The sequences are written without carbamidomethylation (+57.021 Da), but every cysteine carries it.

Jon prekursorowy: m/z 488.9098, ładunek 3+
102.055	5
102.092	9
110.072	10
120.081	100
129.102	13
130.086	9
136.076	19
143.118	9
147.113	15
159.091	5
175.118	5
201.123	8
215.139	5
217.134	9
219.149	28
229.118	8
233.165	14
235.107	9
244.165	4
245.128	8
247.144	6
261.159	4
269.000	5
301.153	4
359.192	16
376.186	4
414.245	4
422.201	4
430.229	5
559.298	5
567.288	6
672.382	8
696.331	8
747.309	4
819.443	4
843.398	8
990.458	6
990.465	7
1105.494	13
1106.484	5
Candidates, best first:
1. VFLDFFEHAPDK (firm, 99%)
Modified residues: none | Chemical formula: C71H97N15O19 | Calculated mass: 1463.7085 Da | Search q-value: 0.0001 | Protein: Pumilio homolog 3 (pum3, X1WGX5) | Position in protein: 314-325 | Observed mass: 1463.708 Da | Stretches of unproven order: V1-F2, P10-D11
Fragment matches:
147.113	y(1)
359.192	y(3)
430.229	y(4)
567.288	y(5)
696.331	y(6)
843.398	y(7)
422.201	y(7)^2
990.465	y(8)
1105.494	y(9)
247.144	b(2)
129.102	y(1)-18
130.086	y(1)-17
219.149	a(2)
201.123	internal LD-28
229.118	internal LD
233.165	internal FL-28
261.159	internal FL
376.186	internal FLD
102.055	imm(E)
110.072	imm(H)
120.081	imm(F)

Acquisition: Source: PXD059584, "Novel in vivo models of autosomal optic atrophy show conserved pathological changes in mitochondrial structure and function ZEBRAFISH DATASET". Sample: Danio rerio. Recorded for this sample: material: larval heads. Proteins were digested with trypsin. These spectra were measured on Q Exactive. Where isotope peaks gave a fragment's charge, it was converted to its singly charged m/z.